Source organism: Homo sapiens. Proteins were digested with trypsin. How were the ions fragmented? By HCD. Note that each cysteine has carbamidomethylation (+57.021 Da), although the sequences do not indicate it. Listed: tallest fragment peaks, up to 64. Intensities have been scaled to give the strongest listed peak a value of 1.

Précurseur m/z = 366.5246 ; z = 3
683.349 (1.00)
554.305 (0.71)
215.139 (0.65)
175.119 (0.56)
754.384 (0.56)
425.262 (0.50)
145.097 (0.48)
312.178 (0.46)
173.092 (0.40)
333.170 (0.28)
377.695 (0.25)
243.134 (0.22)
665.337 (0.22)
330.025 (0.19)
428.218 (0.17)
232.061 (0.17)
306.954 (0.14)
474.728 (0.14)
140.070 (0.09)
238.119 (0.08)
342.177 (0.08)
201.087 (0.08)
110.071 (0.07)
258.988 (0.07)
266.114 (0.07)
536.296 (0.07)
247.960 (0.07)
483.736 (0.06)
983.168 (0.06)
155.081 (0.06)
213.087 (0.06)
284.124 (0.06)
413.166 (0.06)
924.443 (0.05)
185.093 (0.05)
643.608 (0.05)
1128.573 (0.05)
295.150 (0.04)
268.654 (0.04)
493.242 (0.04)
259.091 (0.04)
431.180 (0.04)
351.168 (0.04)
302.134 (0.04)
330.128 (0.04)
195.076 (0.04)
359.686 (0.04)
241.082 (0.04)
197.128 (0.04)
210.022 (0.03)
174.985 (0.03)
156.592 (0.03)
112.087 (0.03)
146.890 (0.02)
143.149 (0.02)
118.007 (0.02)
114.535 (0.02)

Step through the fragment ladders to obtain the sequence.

Precursor m/z 366.5246, charge 3+, neutral mass 1096.552 Da.

From the C-terminus, the y series, with water plus one proton (19.018) as its origin:
y1 175.119: +156.101 = R
y2 312.178: +137.059 = H
y3 425.262: +113.084 = L/I
y4 554.305: +129.043 = E
y5 683.349: +129.044 = E
y6 754.384: +71.035 = A
Last y ion to whole peptide (MH+): 343.18 = a gap of unknown composition

These steps get as far as (343.18 Da)AEELHR, leaving the gaps open. Leu and Ile weigh the same, so both are written L.

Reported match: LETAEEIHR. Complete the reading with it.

Gap 343.18 -> LET (343.174)
Its calculated mass is 1096.551 Da, and the precursor gives 1096.552.

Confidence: high
Peak assignments: immonium H at 110.071; immonium R-NH3 at 112.087; TA-CO internal at 145.097; TA-H2O internal at 155.081; y2++ at 156.592; TA internal at 173.092; y1 at 175.119; AE internal at 201.087; a2 at 215.139; EE-H2O internal at 241.082; b2 at 243.134; EE internal at 259.091; y4-H2O++ at 268.654; ETA-H2O internal at 284.124; y2-NH3 at 295.150; ETA internal at 302.134; y2 at 312.178; AEE internal at 330.128; y5-H2O++ at 333.170; y5++ at 342.177; y6++ at 377.695; y3 at 425.262; y7++ at 428.218; ETAE internal at 431.180; y8-H2O++ at 483.736; y4-H2O at 536.296; y4 at 554.305; y5-H2O at 665.337; y5 at 683.349; y6 at 754.384